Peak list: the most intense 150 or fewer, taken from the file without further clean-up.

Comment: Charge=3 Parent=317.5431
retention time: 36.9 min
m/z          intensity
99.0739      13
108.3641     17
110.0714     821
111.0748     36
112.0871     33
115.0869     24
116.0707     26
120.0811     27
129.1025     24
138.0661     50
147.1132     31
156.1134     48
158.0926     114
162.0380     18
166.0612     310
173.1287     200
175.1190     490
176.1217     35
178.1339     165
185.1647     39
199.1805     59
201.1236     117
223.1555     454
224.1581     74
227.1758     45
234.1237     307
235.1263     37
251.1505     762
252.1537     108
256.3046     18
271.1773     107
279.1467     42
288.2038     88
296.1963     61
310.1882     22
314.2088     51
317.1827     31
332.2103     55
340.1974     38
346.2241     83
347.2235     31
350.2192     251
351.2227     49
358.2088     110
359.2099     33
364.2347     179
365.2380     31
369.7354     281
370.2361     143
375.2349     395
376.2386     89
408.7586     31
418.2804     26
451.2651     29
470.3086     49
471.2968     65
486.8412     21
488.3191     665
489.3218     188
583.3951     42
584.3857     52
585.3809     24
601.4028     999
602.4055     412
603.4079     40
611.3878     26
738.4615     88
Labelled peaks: 175.1190 -> y1 | 288.2038 -> y2 | 375.2349 -> y3 | 488.3191 -> y4 | 601.4028 -> y5 | 738.4615 -> y6 | 369.7354 -> y6(2+) | 350.2192 -> b3 | 332.2103 -> b6(2+) | 158.0926 -> y1-NH3 | 271.1773 -> y2-NH3 | 358.2088 -> y3-NH3 | 470.3086 -> y4-H2O | 471.2968 -> y4-NH3 | 583.3951 -> y5-H2O | 185.1647 -> a2 | 173.1287 -> int. LS-CO | 199.1805 -> int. LL-CO | 201.1236 -> int. LS | 223.1555 -> int. LH-CO | 227.1758 -> int. LL | 251.1505 -> int. LH | 296.1963 -> int. LLS-H2O | 314.2088 -> int. LLS | 364.2347 -> int. LHL | 451.2651 -> int. HLLS | 110.0714 -> H immonium | 112.0871 -> R-NH3 immonium | 111.0748 -> H immonium M+1 | 176.1217 -> y1 M+1 | 224.1581 -> int. LH-CO M+1 | 252.1537 -> int. LH M+1 | 351.2227 -> b3 M+1 | 359.2099 -> y3-NH3 M+1 | 365.2380 -> int. LHL M+1 | 370.2361 -> y6(2+) M+1 | 376.2386 -> y3 M+1 | 489.3218 -> y4 M+1 | 602.4055 -> y5 M+1 | 603.4079 -> y5 M+2
Best candidate: VLHLLSLR (high)
Modified residues: none; Chemical formula: C44H79N13O10; Theoretical neutral mass: 949.6073 Da; Share of listed intensity explained: 84%; From protein: Protein DSS4 (DSS4, P32601); Location: 128-135; Measured neutral mass: 949.607 Da

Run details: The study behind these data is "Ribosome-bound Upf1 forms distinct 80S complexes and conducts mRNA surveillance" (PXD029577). Organism: Saccharomyces cerevisiae. For digestion, trypsin was used.